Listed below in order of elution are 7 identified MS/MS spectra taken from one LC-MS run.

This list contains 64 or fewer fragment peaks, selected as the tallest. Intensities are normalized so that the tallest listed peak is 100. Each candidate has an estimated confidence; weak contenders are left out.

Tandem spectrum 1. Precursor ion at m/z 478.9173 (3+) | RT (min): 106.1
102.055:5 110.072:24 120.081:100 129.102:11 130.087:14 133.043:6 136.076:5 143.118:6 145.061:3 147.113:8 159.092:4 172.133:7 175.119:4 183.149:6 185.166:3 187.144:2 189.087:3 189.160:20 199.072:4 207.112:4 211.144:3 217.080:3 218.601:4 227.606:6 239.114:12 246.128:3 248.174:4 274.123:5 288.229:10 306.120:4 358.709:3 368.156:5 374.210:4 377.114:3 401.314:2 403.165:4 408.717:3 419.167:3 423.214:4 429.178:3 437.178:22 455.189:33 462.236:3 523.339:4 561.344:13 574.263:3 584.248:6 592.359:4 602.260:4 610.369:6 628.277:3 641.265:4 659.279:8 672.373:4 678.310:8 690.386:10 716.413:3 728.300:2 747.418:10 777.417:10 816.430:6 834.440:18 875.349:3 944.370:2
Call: GIRPVSFSEWEK
Probability correct: 90%
Not ruled out: n/a
Precursor error: -0.2 ppm
Share of listed intensity explained: 34%
Bond coverage: 5 of 11
Species: Gallus gallus
Observed mass: 1433.730 Da
Assignments:
102.055 5 immonium E
110.072 24 unknown
120.081 100 immonium F
129.102 11 y(1)-H2O+
130.087 14 y(1)-NH3+
133.043 6 unknown
136.076 5 unknown
143.118 6 a(2)+
145.061 3 unknown
147.113 8 y(1)+
159.092 4 immonium W
172.133 7 unknown
175.119 4 unknown
183.149 6 unknown
185.166 3 unknown
187.144 2 unknown
189.087 3 unknown
189.160 20 unknown
199.072 4 unknown
207.112 4 unknown
211.144 3 unknown
217.080 3 unknown
218.601 4 unknown
227.606 6 unknown
239.114 12 unknown
246.128 3 unknown
248.174 4 unknown
274.123 5 unknown
288.229 10 unknown
306.120 4 unknown
358.709 3 unknown
368.156 5 unknown
374.210 4 unknown
377.114 3 unknown
401.314 2 unknown
403.165 4 int. SEW
408.717 3 unknown
419.167 3 unknown
423.214 4 unknown
429.178 3 unknown
437.178 22 unknown
455.189 33 unknown
462.236 3 y(3)+
523.339 4 b(5)+
561.344 13 unknown
574.263 3 unknown
584.248 6 unknown
592.359 4 b(6)-H2O+
602.260 4 unknown
610.369 6 b(6)+
628.277 3 unknown
641.265 4 unknown
659.279 8 unknown
672.373 4 unknown
678.310 8 y(5)+
690.386 10 unknown
716.413 3 unknown
728.300 2 unknown
747.418 10 unknown
777.417 10 unknown
816.430 6 unknown
834.440 18 unknown
875.349 3 unknown
944.370 2 unknown

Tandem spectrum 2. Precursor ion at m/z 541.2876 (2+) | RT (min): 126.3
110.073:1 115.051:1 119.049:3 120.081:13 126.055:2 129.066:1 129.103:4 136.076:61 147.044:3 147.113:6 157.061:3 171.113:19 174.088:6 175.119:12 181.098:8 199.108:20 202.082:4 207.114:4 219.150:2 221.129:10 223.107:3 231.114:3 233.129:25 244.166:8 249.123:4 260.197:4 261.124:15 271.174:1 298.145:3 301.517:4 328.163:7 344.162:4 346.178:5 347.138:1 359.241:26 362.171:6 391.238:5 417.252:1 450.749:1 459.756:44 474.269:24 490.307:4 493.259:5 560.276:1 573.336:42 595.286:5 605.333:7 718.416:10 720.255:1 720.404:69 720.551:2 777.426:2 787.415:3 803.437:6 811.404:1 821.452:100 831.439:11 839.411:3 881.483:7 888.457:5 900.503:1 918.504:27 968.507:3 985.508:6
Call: YPTFVDALR
Probability correct: 99%
Not ruled out: n/a
Precursor error: +0.2 ppm
Share of listed intensity explained: 78%
Bond coverage: 7 of 8
Observed mass: 1080.561 Da
Assignments:
110.073 1 unknown
115.051 1 unknown
119.049 3 unknown
120.081 13 immonium F
126.055 2 unknown
129.066 1 unknown
129.103 4 unknown
136.076 61 immonium Y
147.044 3 unknown
147.113 6 unknown
157.061 3 unknown
171.113 19 int. PT-CO
174.088 6 unknown
175.119 12 y(1)+
181.098 8 int. PT-H2O
199.108 20 int. PT
202.082 4 unknown
207.114 4 unknown
219.150 2 unknown
221.129 10 int. TF-CO
223.107 3 unknown
231.114 3 int. TF-H2O
233.129 25 a(2)+
244.166 8 unknown
249.123 4 int. TF
260.197 4 unknown
261.124 15 b(2)+
271.174 1 y(2)-NH3+
298.145 3 unknown
301.517 4 unknown
328.163 7 unknown
344.162 4 b(3)-H2O+
346.178 5 int. PTF
347.138 1 unknown
359.241 26 y(3)+
362.171 6 b(3)+
391.238 5 unknown
417.252 1 unknown
450.749 1 y(8)-H2O++
459.756 44 y(8)++
474.269 24 y(4)+
490.307 4 unknown
493.259 5 unknown
560.276 1 int. PTFVD
573.336 42 y(5)+
595.286 5 unknown
605.333 7 unknown
718.416 10 unknown
720.255 1 unknown
720.404 69 y(6)+
720.551 2 unknown
777.426 2 unknown
787.415 3 unknown
803.437 6 y(7)-H2O+
811.404 1 unknown
821.452 100 y(7)+
831.439 11 unknown
839.411 3 unknown
881.483 7 unknown
888.457 5 unknown
900.503 1 y(8)-H2O+
918.504 27 y(8)+
968.507 3 unknown
985.508 6 unknown
Another precursor seems to contribute: NSYLDVMLK (2+), giving y(1)+ 147.113, b(2)+ 202.082, y(2)+ 260.197, y(3)+ 391.238, y(4)+ 490.307, y(5)+ 605.333, y(6)+ 718.416, y(7)+ 881.483, y(8)+ 968.507

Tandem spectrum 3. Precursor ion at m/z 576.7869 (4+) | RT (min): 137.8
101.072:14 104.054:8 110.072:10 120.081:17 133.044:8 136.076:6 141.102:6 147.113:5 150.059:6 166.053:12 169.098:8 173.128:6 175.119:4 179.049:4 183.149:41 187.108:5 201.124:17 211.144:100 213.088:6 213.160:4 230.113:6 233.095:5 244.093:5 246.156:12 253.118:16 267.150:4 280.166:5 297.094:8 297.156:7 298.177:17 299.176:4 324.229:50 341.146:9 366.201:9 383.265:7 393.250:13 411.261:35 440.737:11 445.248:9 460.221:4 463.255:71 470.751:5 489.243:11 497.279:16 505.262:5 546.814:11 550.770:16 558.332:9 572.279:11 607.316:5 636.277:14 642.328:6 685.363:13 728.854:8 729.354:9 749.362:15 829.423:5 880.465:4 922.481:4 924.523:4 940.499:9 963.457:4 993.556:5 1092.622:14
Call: ELHHPNIVC(cam)LQDVLM(ox)QDAR
Probability correct: 99%
Not ruled out: n/a
Precursor error: +1.5 ppm
Share of listed intensity explained: 22%
Bond coverage: 10 of 18
Species: Gallus gallus
Observed mass: 2303.118 Da
Assignments:
101.072 14 immonium Q
104.054 8 immonium M
110.072 10 immonium H
120.081 17 unknown
133.044 8 immonium C(cam)
136.076 6 unknown
141.102 6 unknown
147.113 5 unknown
150.059 6 unknown
166.053 12 unknown
169.098 8 unknown
173.128 6 unknown
175.119 4 y(1)+
179.049 4 unknown
183.149 41 unknown
187.108 5 unknown
201.124 17 unknown
211.144 100 unknown
213.088 6 unknown
213.160 4 unknown
230.113 6 unknown
233.095 5 unknown
244.093 5 unknown
246.156 12 y(2)+
253.118 16 unknown
267.150 4 unknown
280.166 5 unknown
297.094 8 unknown
297.156 7 unknown
298.177 17 unknown
299.176 4 unknown
324.229 50 unknown
341.146 9 unknown
366.201 9 unknown
383.265 7 unknown
393.250 13 unknown
411.261 35 unknown
440.737 11 unknown
445.248 9 unknown
460.221 4 unknown
463.255 71 unknown
470.751 5 b(8)++
489.243 11 y(4)+
497.279 16 unknown
505.262 5 unknown
546.814 11 unknown
550.770 16 b(9)++
558.332 9 unknown
572.279 11 precursor-H2O++++
607.316 5 b(10)++
636.277 14 y(5)+
642.328 6 unknown
685.363 13 y(6)-CH4SO+
728.854 8 b(12)++
729.354 9 b(12)++ isotope
749.362 15 y(6)+
829.423 5 unknown
880.465 4 unknown
922.481 4 b(8)-H2O+
924.523 4 unknown
940.499 9 b(8)+
963.457 4 y(8)+
993.556 5 unknown
1092.622 14 unknown

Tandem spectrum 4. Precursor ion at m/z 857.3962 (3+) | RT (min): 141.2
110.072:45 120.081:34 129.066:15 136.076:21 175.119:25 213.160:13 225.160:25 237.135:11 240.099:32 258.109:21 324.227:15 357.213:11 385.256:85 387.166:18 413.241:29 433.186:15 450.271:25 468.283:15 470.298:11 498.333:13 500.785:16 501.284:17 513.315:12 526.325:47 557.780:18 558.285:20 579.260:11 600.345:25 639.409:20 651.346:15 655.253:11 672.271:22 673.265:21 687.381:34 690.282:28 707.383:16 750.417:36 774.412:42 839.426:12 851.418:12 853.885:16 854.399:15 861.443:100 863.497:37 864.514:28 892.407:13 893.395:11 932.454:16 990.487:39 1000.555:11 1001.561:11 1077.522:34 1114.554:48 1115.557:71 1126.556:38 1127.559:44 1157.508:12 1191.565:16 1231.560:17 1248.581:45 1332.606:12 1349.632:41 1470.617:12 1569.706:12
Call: EQFGNNPFSSLTGNSESSSSQPLR
Probability correct: 99%
Not ruled out: n/a
Precursor error: -0.5 ppm
Share of listed intensity explained: 45%
Bond coverage: 14 of 23
Observed mass: 2569.167 Da
Assignments:
110.072 45 unknown
120.081 34 immonium F
129.066 15 unknown
136.076 21 unknown
175.119 25 y(1)+
213.160 13 unknown
225.160 25 unknown
237.135 11 unknown
240.099 32 b(2)-H2O+
258.109 21 b(2)+
324.227 15 unknown
357.213 11 unknown
385.256 85 y(3)+
387.166 18 b(3)-H2O+
413.241 29 unknown
433.186 15 int. FGNN
450.271 25 unknown
468.283 15 unknown
470.298 11 unknown
498.333 13 unknown
500.785 16 unknown
501.284 17 unknown
513.315 12 y(4)+
526.325 47 unknown
557.780 18 unknown
558.285 20 unknown
579.260 11 unknown
600.345 25 y(5)+
639.409 20 unknown
651.346 15 unknown
655.253 11 unknown
672.271 22 b(6)-H2O+
673.265 21 b(6)-NH3+
687.381 34 y(6)+
690.282 28 b(6)+
707.383 16 unknown
750.417 36 unknown
774.412 42 y(7)+
839.426 12 unknown
851.418 12 unknown
853.885 16 unknown
854.399 15 unknown
861.443 100 y(8)+
863.497 37 unknown
864.514 28 unknown
892.407 13 unknown
893.395 11 unknown
932.454 16 unknown
990.487 39 y(9)+
1000.555 11 unknown
1001.561 11 unknown
1077.522 34 y(10)+
1114.554 48 unknown
1115.557 71 unknown
1126.556 38 unknown
1127.559 44 unknown
1157.508 12 unknown
1191.565 16 y(11)+
1231.560 17 y(12)-NH3+
1248.581 45 y(12)+
1332.606 12 y(13)-NH3+
1349.632 41 y(13)+
1470.617 12 unknown
1569.706 12 unknown
Another precursor seems to contribute: GAYSYNHVYTPTDVHLVIEYAR (3+), giving b(2)+ 129.066, y(5)+ 651.346, y(6)+ 750.417, y(7)+ 863.497, y(8)+ 1000.555

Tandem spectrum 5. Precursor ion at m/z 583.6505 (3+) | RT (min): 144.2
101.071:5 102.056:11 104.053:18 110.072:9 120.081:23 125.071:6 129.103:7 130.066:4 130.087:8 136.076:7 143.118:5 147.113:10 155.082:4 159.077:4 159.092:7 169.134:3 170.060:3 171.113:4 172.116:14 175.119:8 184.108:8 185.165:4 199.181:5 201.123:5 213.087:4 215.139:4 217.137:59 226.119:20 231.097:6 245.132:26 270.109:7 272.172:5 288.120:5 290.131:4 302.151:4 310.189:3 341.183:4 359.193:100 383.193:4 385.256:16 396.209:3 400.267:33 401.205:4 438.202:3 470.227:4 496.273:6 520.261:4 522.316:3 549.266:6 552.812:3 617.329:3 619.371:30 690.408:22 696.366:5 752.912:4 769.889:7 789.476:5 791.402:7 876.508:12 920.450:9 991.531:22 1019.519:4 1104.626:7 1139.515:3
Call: MLLGTEIDSVAPHPLR
Probability correct: 99%
Not ruled out: n/a
Precursor error: +0.3 ppm
Share of listed intensity explained: 43%
Bond coverage: 12 of 15
Observed mass: 1747.930 Da
Assignments:
101.071 5 unknown
102.056 11 immonium E
104.053 18 immonium M
110.072 9 immonium H
120.081 23 unknown
125.071 6 unknown
129.103 7 unknown
130.066 4 unknown
130.087 8 unknown
136.076 7 unknown
143.118 5 unknown
147.113 10 unknown
155.082 4 unknown
159.077 4 unknown
159.092 7 unknown
169.134 3 unknown
170.060 3 unknown
171.113 4 unknown
172.116 14 unknown
175.119 8 y(1)+
184.108 8 unknown
185.165 4 unknown
199.181 5 unknown
201.123 5 unknown
213.087 4 unknown
215.139 4 unknown
217.137 59 a(2)+
226.119 20 unknown
231.097 6 unknown
245.132 26 b(2)+
270.109 7 int. GTE-H2O
272.172 5 unknown
288.120 5 int. GTE
290.131 4 unknown
302.151 4 unknown
310.189 3 y(5)++
341.183 4 unknown
359.193 100 unknown
383.193 4 unknown
385.256 16 y(3)+
396.209 3 unknown
400.267 33 unknown
401.205 4 int. LGTE
438.202 3 unknown
470.227 4 unknown
496.273 6 y(9)++
520.261 4 unknown
522.316 3 y(4)+
549.266 6 unknown
552.812 3 y(10)++
617.329 3 y(11)++
619.371 30 y(5)+
690.408 22 y(6)+
696.366 5 y(13)++
752.912 4 y(14)++
769.889 7 unknown
789.476 5 y(7)+
791.402 7 unknown
876.508 12 y(8)+
920.450 9 unknown
991.531 22 y(9)+
1019.519 4 unknown
1104.626 7 y(10)+
1139.515 3 unknown

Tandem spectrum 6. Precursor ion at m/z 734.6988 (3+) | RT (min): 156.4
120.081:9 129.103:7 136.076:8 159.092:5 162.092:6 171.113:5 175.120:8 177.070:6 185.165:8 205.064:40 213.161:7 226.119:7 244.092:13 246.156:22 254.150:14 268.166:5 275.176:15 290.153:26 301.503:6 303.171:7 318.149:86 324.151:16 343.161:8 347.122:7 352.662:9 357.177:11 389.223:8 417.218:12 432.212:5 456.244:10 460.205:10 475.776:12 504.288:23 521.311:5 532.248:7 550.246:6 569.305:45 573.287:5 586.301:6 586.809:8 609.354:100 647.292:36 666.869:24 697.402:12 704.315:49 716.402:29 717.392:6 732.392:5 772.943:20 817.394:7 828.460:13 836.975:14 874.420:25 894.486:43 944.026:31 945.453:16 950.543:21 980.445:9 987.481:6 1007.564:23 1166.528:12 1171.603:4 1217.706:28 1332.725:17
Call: GSSDILGLEAAGSVAGLGPGC(cam)TGR
Probability correct: 90%
Not ruled out: n/a
Precursor error: -0.0 ppm
Share of listed intensity explained: 19%
Bond coverage: 10 of 23
Species: Gallus gallus
Observed mass: 2201.075 Da
Assignments:
120.081 9 unknown
129.103 7 unknown
136.076 8 unknown
159.092 5 unknown
162.092 6 unknown
171.113 5 unknown
175.120 8 y(1)+
177.070 6 unknown
185.165 8 unknown
205.064 40 unknown
213.161 7 unknown
226.119 7 unknown
244.092 13 unknown
246.156 22 unknown
254.150 14 unknown
268.166 5 unknown
275.176 15 unknown
290.153 26 unknown
301.503 6 unknown
303.171 7 unknown
318.149 86 unknown
324.151 16 y(6)++
343.161 8 unknown
347.122 7 b(4)+
352.662 9 y(7)++
357.177 11 unknown
389.223 8 unknown
417.218 12 unknown
432.212 5 a(5)+
456.244 10 unknown
460.205 10 b(5)+
475.776 12 unknown
504.288 23 unknown
521.311 5 unknown
532.248 7 unknown
550.246 6 y(5)+
569.305 45 unknown
573.287 5 b(6)+
586.301 6 unknown
586.809 8 unknown
609.354 100 unknown
647.292 36 y(6)+
666.869 24 unknown
697.402 12 unknown
704.315 49 y(7)+
716.402 29 unknown
717.392 6 unknown
732.392 5 unknown
772.943 20 unknown
817.394 7 y(8)+
828.460 13 unknown
836.975 14 unknown
874.420 25 y(9)+
894.486 43 unknown
944.026 31 unknown
945.453 16 y(10)+
950.543 21 unknown
980.445 9 unknown
987.481 6 unknown
1007.564 23 unknown
1166.528 12 unknown
1171.603 4 unknown
1217.706 28 unknown
1332.725 17 unknown

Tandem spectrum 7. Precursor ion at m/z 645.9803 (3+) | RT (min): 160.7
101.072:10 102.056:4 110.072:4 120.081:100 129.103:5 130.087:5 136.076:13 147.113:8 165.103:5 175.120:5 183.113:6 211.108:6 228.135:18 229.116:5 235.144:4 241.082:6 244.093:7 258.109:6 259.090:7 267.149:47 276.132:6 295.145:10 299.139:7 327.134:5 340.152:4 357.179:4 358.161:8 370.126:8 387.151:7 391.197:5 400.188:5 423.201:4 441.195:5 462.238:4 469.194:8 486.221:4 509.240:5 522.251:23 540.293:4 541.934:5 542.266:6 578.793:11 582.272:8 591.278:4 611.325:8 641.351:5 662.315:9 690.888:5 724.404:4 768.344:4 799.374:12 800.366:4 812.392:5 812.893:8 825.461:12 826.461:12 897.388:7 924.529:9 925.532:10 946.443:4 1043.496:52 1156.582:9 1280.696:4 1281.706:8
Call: FFQEEVLPFHAEWEK
Probability correct: 99%
Not ruled out: n/a
Precursor error: -0.6 ppm
Share of listed intensity explained: 62%
Bond coverage: 10 of 14
Observed mass: 1934.919 Da
Assignments:
101.072 10 immonium Q
102.056 4 immonium E
110.072 4 immonium H
120.081 100 immonium F
129.103 5 y(1)-H2O+
130.087 5 y(1)-NH3+
136.076 13 unknown
147.113 8 y(1)+
165.103 5 unknown
175.120 5 unknown
183.113 6 unknown
211.108 6 unknown
228.135 18 unknown
229.116 5 unknown
235.144 4 unknown
241.082 6 unknown
244.093 7 unknown
258.109 6 int. QE
259.090 7 unknown
267.149 47 a(2)+
276.132 6 int. FQ
295.145 10 b(2)+
299.139 7 unknown
327.134 5 unknown
340.152 4 int. EEV-H2O
357.179 4 unknown
358.161 8 int. EEV
370.126 8 unknown
387.151 7 int. QEE
391.197 5 unknown
400.188 5 y(6)++
423.201 4 b(3)+
441.195 5 unknown
462.238 4 y(3)+
469.194 8 unknown
486.221 4 int. QEEV
509.240 5 unknown
522.251 23 y(8)++
540.293 4 unknown
541.934 5 unknown
542.266 6 unknown
578.793 11 y(9)++
582.272 8 int. PFHAE
591.278 4 y(4)+
611.325 8 unknown
641.351 5 unknown
662.315 9 y(5)+
690.888 5 unknown
724.404 4 unknown
768.344 4 int. PFHAEW
799.374 12 y(6)+
800.366 4 unknown
812.392 5 y(13)-H2O++
812.893 8 y(13)-NH3++
825.461 12 unknown
826.461 12 unknown
897.388 7 unknown
924.529 9 unknown
925.532 10 unknown
946.443 4 y(7)+
1043.496 52 y(8)+
1156.582 9 y(9)+
1280.696 4 unknown
1281.706 8 unknown
Another precursor seems to contribute: LNYYVGGEIVTIAHLDR (3+), giving y(1)+ 175.120, b(2)+ 228.135, b(3)+ 391.197, y(4)+ 540.293, y(5)+ 611.325, y(7)+ 825.461, y(8)+ 924.529, y(12)+ 1280.696

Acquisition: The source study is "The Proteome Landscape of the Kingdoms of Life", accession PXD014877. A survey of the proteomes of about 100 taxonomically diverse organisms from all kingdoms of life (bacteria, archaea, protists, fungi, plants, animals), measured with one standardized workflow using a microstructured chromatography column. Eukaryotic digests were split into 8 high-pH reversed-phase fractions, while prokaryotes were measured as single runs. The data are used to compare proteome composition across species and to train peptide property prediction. The peptides result from digestion with trypsin. Mass spectrometer: Q Exactive. Fragmentation method: HCD.